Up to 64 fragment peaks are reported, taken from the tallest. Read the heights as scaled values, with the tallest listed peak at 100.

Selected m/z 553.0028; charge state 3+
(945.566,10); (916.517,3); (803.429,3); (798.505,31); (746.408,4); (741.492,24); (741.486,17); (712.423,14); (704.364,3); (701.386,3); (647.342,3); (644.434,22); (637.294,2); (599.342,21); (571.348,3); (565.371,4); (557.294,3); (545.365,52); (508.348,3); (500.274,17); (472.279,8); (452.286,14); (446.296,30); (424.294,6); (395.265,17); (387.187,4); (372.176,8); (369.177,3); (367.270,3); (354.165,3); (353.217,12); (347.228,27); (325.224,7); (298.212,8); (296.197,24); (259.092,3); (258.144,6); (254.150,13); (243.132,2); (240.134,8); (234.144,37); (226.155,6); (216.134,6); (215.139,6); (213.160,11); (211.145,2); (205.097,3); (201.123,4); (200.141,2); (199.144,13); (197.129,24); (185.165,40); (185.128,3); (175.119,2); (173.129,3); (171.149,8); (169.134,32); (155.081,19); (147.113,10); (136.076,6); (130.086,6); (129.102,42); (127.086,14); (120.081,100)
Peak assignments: 120.08 F immonium | 127.09 GP-CO internal | 129.10 y1-H2O | 130.09 y1-NH3 | 147.11 y1 | 155.08 GP internal | 169.13 PV-CO internal | 171.15 VV-CO internal | 173.13 IS-CO internal | 185.17 a2 | 197.13 PV internal | 199.14 VV internal | 201.12 IS internal | 205.10 FG internal | 213.16 b2 | 215.14 y4-NH3^2 | 216.13 y2-H2O | 234.14 y2 | 240.13 KE-H2O internal | 243.13 EI internal | 254.15 GPV internal | 258.14 KE internal | 259.09 EE internal | 296.20 PVV internal | 298.21 VVV internal | 347.23 y3 | 353.22 GPVV internal | 354.17 EEI-H2O internal | 369.18 KEE-H2O internal | 372.18 EEI internal | 387.19 KEE internal | 395.27 PVVV internal | 446.30 y4 | 452.29 b4-H2O | 500.27 KEEI internal | 508.35 PVVVI internal | 545.37 y5 | 571.35 a5 | 599.34 b5 | 644.43 y6 | 712.42 b6 | 741.49 y7 | 798.51 y8 | 916.52 b8
Possible peptides:
  IVKEEIFGPVVVISK, probability 0.99
Elemental formula: C79H133N17O21 | Monoisotopic mass: 1655.9862 Da | Bonds covered: 11 of 14 | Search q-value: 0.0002 | Protein: aldehyde dehydrogenase (NAD(+)) (BJF96_g2294, A0A2J8DP01) | Location: 391-405 | Species: Verticillium dahliae

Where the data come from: The specimen is from Verticillium dahliae JR2. Digestion protease: trypsin. Measured on Q Exactive HF. The peak lists were processed by MaxQuant, which moves fragments of known charge to their 1+ m/z.